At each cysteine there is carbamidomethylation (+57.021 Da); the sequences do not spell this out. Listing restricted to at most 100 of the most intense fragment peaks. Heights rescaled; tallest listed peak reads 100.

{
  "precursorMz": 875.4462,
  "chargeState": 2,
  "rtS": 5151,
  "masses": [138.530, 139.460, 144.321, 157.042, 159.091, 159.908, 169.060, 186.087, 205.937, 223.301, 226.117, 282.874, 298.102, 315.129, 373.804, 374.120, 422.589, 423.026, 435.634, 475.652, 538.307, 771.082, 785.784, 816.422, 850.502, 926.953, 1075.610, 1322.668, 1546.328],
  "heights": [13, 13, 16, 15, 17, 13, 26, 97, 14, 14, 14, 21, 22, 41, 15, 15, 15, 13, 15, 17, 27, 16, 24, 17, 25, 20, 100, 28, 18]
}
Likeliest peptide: GQELSCPQGYTGLVLK 90%
Molecular formula: C76H124N20O25S
Error: +0.6 ppm
Matched intensity: 54%
Bond coverage: 5 of 15
Protein match: Ribonuclease H2, subunit C (rnaseh2c, A0A671X010)
Protein's organism: Sparus aurata
Measured neutral mass: 1748.878 Da
Stretches of unproven order: G1-Q2, S5-C6, P7-Q8, G9-K16
Labelled peaks:
1075.610 y10
186.087 b2
315.129 b3
1322.668 y12
538.307 y10++
169.060 b2-NH3
850.502 y8
298.102 b3-NH3
226.117 int(PQ)

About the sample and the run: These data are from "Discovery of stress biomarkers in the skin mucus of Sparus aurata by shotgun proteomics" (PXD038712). The biological source of the sample is Sparus aurata. Sample conditions: material: skin mucus; treatment: hypoxia. Digestion enzyme: trypsin. Instrument used: Q Exactive.